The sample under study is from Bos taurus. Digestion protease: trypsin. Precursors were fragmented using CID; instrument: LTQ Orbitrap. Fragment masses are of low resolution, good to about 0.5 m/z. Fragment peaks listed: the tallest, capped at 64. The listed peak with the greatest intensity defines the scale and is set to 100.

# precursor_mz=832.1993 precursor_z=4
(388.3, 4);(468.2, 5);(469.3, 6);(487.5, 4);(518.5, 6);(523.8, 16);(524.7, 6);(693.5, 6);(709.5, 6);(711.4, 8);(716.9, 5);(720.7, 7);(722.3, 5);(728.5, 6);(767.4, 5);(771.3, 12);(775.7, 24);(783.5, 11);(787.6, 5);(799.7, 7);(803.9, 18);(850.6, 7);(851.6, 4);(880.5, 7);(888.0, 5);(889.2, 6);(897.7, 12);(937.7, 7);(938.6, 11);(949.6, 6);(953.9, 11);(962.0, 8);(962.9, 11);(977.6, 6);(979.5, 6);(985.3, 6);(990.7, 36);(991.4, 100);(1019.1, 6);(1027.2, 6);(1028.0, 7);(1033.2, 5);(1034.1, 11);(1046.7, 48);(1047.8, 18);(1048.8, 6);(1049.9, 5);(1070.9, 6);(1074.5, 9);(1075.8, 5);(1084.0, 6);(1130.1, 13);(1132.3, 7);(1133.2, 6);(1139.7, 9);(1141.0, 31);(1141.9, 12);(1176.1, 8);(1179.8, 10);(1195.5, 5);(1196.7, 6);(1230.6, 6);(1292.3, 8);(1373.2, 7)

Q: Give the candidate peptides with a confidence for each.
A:
1. DIKPQLELIEDEEKLKQTEPVEAYVIQK | 98%

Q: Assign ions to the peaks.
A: y3 388.3, y4 487.5, y7 850.6, y7 13C 851.6, b15++ 897.7, b8 937.7, y8 949.6, b16++ 962.0, y25+++ 990.7, y9 1046.7, y9 13C 1047.8, y18++ 1074.5, y19-H2O++ or y19-NH3++ 1130.1, b19++ 1141.0, b10 1179.8, y20++ 1195.5

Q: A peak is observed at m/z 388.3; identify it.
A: For m/z 388.3, the assignment is y3: the last 3 residues (IQK), charge 1+.

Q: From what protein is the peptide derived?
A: Microtubule associated protein 1B (MAP1B, A0A3Q1MTY6), residues 850 to 877.

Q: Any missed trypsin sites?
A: The count is 2, after K14 and K16.